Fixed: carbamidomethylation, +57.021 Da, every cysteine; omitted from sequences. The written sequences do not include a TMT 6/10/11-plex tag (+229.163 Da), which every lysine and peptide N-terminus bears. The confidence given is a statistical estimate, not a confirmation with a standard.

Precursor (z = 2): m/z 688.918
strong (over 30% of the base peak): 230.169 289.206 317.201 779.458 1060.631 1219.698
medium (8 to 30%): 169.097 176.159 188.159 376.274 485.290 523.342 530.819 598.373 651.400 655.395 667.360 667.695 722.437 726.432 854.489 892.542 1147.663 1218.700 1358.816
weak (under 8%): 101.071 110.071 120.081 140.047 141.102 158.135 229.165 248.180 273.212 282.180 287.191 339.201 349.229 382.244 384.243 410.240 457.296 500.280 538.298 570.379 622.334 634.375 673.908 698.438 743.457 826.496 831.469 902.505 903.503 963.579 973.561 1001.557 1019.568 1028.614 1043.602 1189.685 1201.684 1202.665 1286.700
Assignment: SPALGAQFK
Chance of being right: 0.99
Lower-ranked matches: nothing close
PTMs: only the fixed ones
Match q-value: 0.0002
Explained peaks: Imm-Q (101.07), Imm-F (120.08), int(PA-CO) (141.10), int(PA) (169.10), tag ion (230.17), int(PAL) (282.18), a(1) (289.21), b(1) (317.20), int(PALG) (339.20), y(1) (376.27), int(PALGA) (410.24), a(3) (457.30), b(3) (485.29), y(2) (523.34), y(8)^2 (530.82), int(PALGAQ) (538.30), a(4) (570.38), b(4) (598.37), y(3)-NH3 (634.38), y(3) (651.40), b(5) (655.40), a(6) (698.44), y(4) (722.44), b(6) (726.43), y(5) (779.46), a(7) (826.50), b(7) (854.49), y(6) (892.54), y(7) (963.58), a(8) (973.56), b(8) (1001.56), y(8)-NH3 (1043.60), y(8) (1060.63)

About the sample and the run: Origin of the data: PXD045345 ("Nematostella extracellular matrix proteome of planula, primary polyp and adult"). The sample comes from Nematostella vectensis. Peptides were generated by digestion with trypsin. Mass spectrometer: Q Exactive.